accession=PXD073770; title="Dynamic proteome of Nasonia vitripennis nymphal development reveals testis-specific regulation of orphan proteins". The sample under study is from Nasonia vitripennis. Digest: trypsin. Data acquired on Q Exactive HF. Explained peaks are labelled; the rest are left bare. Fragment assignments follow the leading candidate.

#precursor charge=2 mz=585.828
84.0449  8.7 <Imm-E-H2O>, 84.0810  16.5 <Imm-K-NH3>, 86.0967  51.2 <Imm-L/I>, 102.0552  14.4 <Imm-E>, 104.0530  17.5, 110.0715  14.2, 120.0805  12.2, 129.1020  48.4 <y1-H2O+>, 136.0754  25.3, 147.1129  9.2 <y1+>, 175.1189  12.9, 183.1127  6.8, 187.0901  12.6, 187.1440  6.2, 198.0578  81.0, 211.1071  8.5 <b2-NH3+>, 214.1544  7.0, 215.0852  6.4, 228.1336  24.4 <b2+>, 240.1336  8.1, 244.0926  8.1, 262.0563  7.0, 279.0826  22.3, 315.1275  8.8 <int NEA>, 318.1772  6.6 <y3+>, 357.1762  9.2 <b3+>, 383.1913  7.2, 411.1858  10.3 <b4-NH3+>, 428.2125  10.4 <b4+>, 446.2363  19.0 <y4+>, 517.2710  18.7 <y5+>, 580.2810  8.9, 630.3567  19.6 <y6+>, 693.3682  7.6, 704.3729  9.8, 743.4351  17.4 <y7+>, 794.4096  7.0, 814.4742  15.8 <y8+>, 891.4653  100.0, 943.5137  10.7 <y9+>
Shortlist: {"LNEAIIAQGNK": "99%"}
Calculated monoisotopic mass: 1169.6404 Da; Share of listed intensity explained: 46%; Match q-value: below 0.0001; From protein: Bifunctional glutamate/proline--tRNA ligase (A0A7M7QFY7); Position in protein: 830-840; Stretches of unproven order: L1-N2, G9-N10
Apparently also in the isolation window: M[+15.9949]MPTINYQR, charge 2, m/z 585.28; its peaks: y1+ 175.12, b2+ 279.08, y4+ 580.28, y5+ 693.37, y6+ 794.41, y7+ 891.47